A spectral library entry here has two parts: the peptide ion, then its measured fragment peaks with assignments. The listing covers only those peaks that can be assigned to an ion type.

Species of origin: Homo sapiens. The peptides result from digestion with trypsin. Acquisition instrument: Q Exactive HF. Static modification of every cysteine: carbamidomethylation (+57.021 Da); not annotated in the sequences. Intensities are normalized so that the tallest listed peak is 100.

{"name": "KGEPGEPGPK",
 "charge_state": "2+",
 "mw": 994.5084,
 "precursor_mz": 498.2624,
 "mz": [70.07, 84.05, 84.08, 101.11, 102.06, 129.10, 130.09, 147.11, 168.11, 169.10, 186.12, 226.12, 226.16, 244.17, 252.13, 283.18, 284.12, 287.17, 297.16, 298.14, 301.19, 315.17, 341.18, 380.23, 381.18, 398.24, 434.21, 438.20, 489.26, 489.74, 584.31, 681.36, 752.36, 810.40, 867.42],
 "rel": [19, 10, 100, 10, 5, 65, 5, 10, 3, 8, 13, 2, 5, 13, 3, 2, 7, 2, 6, 5, 5, 9, 2, 2, 2, 45, 2, 2, 2, 8, 4, 30, 3, 2, 15],
 "label": ["imm P", "imm E-H2O", "imm K-NH3", "a1", "imm E", "y1-H2O", "y1-NH3", "y1", "b2-H2O", "b2-NH3", "b2", "b5-H2O++", "y2-H2O", "y2", "PGP internal", "y3-H2O", "GEP internal", "a3", "b3-H2O", "b3-NH3", "y3", "b3", "y7++", "y4-H2O", "PGEP internal", "y4", "y9++", "PGEPG internal", "prec-H2O++", "prec-NH3++", "y6", "y7", "b8", "y8", "y9"]}
Chance of being right: 99%